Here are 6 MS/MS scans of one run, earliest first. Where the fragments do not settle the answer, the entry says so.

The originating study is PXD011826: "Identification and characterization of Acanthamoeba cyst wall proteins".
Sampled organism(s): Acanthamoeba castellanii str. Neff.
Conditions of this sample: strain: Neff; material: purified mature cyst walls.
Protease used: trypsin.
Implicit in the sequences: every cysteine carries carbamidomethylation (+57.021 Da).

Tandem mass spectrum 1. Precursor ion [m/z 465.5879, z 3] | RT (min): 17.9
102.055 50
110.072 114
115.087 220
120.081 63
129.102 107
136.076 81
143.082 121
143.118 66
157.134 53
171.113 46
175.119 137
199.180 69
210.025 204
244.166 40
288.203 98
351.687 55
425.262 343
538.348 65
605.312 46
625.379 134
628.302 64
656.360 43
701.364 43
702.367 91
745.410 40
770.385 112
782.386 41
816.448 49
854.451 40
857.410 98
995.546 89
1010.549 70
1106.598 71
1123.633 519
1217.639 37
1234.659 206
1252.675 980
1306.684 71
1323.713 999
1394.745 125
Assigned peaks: y2 at 288.203 | y3 at 425.262 | y4 at 538.348 | y5 at 625.379 | y7 at 854.451 | y8 at 1010.549 | y9 at 1123.633 | y10 at 1252.675 | y11 at 1323.713 | b2 at 143.082 | b7 at 770.385 | b8 at 857.410 | y9-NH3 at 1106.598 | y10-H2O at 1234.659 | y11-NH3 at 1306.684 | a2 at 115.087 | prec at 1394.745 | imm E at 102.055 | imm H at 110.072
Best hit: AAELRNDSIHVR[Methyl]
Probability: 0.25
Competing matches: n/a

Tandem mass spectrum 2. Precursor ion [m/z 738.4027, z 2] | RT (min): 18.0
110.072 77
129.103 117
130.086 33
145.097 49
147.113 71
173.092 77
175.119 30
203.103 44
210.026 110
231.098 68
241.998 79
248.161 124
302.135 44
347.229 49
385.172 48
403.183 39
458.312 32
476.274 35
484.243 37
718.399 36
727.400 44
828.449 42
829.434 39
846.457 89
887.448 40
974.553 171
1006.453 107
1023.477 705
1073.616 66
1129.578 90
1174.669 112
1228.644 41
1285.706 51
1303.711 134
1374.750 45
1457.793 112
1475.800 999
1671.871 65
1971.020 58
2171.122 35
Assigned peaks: no ion series assigned
Best hit: no confident match

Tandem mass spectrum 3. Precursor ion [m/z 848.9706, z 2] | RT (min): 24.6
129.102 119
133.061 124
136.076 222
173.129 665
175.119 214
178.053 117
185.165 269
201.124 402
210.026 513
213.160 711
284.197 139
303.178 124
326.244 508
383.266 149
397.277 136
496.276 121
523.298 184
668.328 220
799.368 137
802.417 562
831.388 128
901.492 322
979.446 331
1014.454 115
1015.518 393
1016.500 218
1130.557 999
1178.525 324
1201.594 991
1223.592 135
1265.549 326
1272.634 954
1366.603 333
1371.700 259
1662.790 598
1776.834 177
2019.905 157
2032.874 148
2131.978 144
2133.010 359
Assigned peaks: y1 at 175.119 | y2 at 303.178 | y7 at 802.417 | y8 at 901.492 | y10 at 1130.557 | y11 at 1201.594 | y12 at 1272.634 | y13 at 1371.700 | b2 at 213.160 | b3 at 326.244 | a2 at 185.165 | internal IVA at 284.197
Best hit: VLIVAAN[Deamidated]NVGSNQLQR
Probability: 0.75
Competing matches: VLIVAANN[Deamidated]VGSNQLQR (prob. 0.25)
Too few site-determining ions to place the modification firmly.

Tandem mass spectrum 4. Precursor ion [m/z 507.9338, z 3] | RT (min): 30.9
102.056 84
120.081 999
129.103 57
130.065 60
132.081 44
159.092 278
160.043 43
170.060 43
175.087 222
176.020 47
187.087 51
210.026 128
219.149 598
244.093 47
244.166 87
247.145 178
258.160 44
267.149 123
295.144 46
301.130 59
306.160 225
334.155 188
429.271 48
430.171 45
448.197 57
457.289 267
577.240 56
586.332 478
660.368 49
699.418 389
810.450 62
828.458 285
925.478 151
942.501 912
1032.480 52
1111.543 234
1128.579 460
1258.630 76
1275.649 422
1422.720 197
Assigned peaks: y2 at 244.166 | y4 at 457.289 | y5 at 586.332 | y6 at 699.418 | y7 at 828.458 | y8 at 942.501 | y9 at 1128.579 | y10 at 1275.649 | y11 at 1422.720 | b2 at 247.145 | y1-H2O at 129.103 | y7-H2O at 810.450 | y8-NH3 at 925.478 | y10-NH3 at 1258.630 | a2 at 219.149 | internal NE at 244.093 | internal FF-CO at 267.149 | internal FF at 295.144 | internal WN at 301.130 | internal FW-CO at 306.160 | internal FW at 334.155 | internal WNE at 430.171 | internal FWN at 448.197 | internal FWNE at 577.240 | imm E at 102.056 | imm F at 120.081 | imm W at 159.092
Best hit: VFFWNELEGRPK
Probability: 0.75
Competing matches: n/a

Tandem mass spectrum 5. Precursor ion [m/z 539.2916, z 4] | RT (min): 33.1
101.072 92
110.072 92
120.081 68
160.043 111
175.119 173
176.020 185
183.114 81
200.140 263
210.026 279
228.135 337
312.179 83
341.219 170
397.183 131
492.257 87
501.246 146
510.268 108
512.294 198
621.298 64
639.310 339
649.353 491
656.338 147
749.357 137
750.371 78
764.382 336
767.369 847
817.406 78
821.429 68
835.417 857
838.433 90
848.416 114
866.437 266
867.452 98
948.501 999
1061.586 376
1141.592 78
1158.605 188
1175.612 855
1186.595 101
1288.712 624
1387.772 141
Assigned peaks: y1 at 175.119 | y2 at 312.179 | y4 at 512.294 | y5 at 649.353 | y6 at 764.382 | y7 at 835.417 | y8 at 948.501 | y9 at 1061.586 | y11 at 1288.712 | y12 at 1387.772 | b6 at 639.310 | b7 at 767.369 | b8 at 866.437 | y7-H2O at 817.406 | y10-NH3 at 1158.605 | b6-H2O at 621.298 | b7-H2O at 749.357 | internal QV-CO at 200.140 | internal QV at 228.135 | internal QVI at 341.219 | imm Q at 101.072 | imm H at 110.072
Best hit: ESHTLAQVINLLADHSIHR
Probability: 0.75
Competing matches: n/a

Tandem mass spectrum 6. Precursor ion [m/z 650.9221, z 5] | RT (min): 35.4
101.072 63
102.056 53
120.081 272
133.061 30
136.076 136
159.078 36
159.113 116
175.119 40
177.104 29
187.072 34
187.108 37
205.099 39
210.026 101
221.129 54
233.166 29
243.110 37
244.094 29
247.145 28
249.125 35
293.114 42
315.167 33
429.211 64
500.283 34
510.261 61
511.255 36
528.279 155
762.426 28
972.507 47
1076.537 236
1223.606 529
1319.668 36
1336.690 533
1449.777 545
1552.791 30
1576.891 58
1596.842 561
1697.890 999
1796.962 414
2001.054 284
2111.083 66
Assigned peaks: y1 at 175.119 | y8(2+) at 510.261 | y9 at 1076.537 | y10 at 1223.606 | y11 at 1336.690 | y12 at 1449.777 | y13 at 1596.842 | y14 at 1697.890 | y15 at 1796.962 | y17 at 2001.054 | b2 at 187.108 | b3 at 315.167 | b4 at 429.211 | b5 at 528.279 | y11-NH3 at 1319.668 | y18-H2O at 2111.083 | b5-NH3 at 511.255 | a2 at 159.113 | a5 at 500.283 | internal EG-CO at 159.078 | internal GF-CO at 177.104 | internal EG at 187.072 | internal GF at 205.099 | internal TF-CO at 221.129 | internal QN at 243.110 | internal DQ at 244.094 | internal FV at 247.145 | internal TF at 249.125 | internal YE at 293.114 | imm Q at 101.072 | imm E at 102.056 | imm F at 120.081 | imm Y at 136.076
Best hit: SVQNVYEGEDQGFVTFLLFGPHTHESRR isolated at M+1
Probability: 0.99
Competing matches: n/a